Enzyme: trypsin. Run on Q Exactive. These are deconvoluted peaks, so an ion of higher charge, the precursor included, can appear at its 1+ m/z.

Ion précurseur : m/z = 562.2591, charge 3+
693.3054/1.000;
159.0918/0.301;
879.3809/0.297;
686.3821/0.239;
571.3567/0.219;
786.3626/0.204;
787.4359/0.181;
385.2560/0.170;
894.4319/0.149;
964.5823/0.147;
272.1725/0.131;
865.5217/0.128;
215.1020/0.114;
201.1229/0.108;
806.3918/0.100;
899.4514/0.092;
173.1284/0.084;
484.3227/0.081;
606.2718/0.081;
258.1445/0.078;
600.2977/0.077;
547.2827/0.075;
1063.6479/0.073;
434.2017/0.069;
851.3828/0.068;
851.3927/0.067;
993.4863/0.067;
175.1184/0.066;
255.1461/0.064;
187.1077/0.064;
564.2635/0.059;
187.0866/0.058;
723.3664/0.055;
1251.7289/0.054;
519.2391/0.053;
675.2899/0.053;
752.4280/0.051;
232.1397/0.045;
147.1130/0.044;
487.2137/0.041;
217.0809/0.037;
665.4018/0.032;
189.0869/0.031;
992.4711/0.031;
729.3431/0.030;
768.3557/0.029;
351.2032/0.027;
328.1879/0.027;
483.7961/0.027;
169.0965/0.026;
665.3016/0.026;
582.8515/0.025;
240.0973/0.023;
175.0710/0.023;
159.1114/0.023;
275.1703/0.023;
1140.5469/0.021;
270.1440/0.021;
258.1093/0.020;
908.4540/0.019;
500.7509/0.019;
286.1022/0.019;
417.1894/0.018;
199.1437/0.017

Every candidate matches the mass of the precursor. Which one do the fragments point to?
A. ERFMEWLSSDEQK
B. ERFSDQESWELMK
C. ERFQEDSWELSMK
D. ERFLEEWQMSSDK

Option: A; peptide: ERFMEWLSSDEQK.

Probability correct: 0.99
What each peak is: 147.1130 y1, 275.1703 y2, 519.2391 y4, 606.2718 y5, 806.3918 y7, 564.2635 b4, 693.3054 b5, 879.3809 b6, 992.4711 b7, 258.1445 y2-NH3, 675.2899 b5-H2O, 851.3927 a6, 159.0918 immonium W